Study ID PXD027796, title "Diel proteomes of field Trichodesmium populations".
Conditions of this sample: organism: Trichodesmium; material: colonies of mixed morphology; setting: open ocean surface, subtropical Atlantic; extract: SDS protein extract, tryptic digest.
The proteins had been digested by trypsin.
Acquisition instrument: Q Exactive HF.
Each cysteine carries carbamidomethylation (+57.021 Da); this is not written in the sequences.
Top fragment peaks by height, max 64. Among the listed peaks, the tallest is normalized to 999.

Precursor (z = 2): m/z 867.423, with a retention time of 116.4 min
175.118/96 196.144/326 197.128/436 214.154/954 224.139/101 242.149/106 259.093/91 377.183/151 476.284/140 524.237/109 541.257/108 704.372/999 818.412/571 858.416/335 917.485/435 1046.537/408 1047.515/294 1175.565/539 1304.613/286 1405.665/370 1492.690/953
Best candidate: QISTEEEVNPM[+15.9949]TLAR - very high, 99%
Mods: oxidation on M11
Explained intensity: 81%
Bond coverage: 9 of 14
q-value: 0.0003
Assigned peaks: 175.12 [y1], 214.15 [a2], 224.14 [b2-H2O], 242.15 [b2], 259.09 [internal EE], 541.26 [b5-H2O], 704.37 [y6], 818.41 [y7], 858.42 [precursor-H2O^2+], 917.49 [y8], 1046.54 [y9], 1175.57 [y10], 1304.61 [y11], 1405.67 [y12], 1492.69 [y13]